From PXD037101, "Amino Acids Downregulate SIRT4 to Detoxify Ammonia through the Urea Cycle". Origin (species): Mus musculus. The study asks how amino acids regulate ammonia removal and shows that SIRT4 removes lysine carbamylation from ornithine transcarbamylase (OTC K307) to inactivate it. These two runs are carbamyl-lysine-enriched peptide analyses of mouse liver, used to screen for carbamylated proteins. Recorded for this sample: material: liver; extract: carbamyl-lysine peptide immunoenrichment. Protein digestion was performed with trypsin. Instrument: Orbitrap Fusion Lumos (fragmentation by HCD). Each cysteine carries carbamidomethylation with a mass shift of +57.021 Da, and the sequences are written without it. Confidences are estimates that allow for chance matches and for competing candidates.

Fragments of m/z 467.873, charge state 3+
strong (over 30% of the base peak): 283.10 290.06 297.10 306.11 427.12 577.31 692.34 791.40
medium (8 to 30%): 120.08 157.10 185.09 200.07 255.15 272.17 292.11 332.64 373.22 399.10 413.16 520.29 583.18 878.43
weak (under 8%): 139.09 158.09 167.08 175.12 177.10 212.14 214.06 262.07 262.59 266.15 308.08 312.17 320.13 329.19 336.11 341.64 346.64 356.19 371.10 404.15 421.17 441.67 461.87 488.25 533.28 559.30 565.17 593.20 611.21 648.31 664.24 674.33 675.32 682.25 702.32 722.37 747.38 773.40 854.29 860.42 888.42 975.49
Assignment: unknown
Measured neutral mass: 1400.597 Da